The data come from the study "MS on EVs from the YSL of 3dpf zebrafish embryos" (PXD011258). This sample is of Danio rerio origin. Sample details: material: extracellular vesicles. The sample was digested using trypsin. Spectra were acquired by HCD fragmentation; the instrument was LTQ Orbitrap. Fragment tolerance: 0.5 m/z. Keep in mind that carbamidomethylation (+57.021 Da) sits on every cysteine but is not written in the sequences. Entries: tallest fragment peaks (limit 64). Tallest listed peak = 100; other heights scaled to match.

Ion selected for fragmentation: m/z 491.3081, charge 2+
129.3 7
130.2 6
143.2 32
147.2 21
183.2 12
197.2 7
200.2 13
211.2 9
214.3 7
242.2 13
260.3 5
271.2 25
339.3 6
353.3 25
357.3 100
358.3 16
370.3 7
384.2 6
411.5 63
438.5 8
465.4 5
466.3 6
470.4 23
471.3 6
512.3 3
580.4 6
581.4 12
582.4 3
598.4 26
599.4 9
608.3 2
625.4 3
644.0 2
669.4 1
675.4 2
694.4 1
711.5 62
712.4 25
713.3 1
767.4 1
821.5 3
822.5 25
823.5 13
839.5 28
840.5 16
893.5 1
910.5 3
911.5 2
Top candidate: AAQLQIPIK [high]
Mods: none
Molecular formula: C45H80N12O12
Calculated monoisotopic mass: 980.6019 Da
Mass error: -0.2 ppm
Bond coverage: 8 of 8
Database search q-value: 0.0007
Neutral mass: 980.602 Da
Peptide ends: one end was not made by the enzyme
Residues the ladder does not order: none
Fragment assignments:
ion	m/z
y3	357.3
y6	711.5
b2	143.2
y7	839.5
y5	598.4
b3	271.2
y6 isotope	712.4
y7-NH3	822.5
y4	470.4
y1	147.2
y7 isotope	840.5
y3 isotope	358.3
y7-NH3 isotope	823.5
y2-H2O	242.2
y5-NH3	581.4
y5 isotope	599.4
y1-H2O	129.3
b4	384.2
y5-H2O	580.4
y4 isotope	471.3
y3-H2O	339.3
y2	260.3
y5-NH3 isotope	582.4
b5	512.3
y7-H2O	821.5
y8	910.5
b6	625.4
y8 isotope	911.5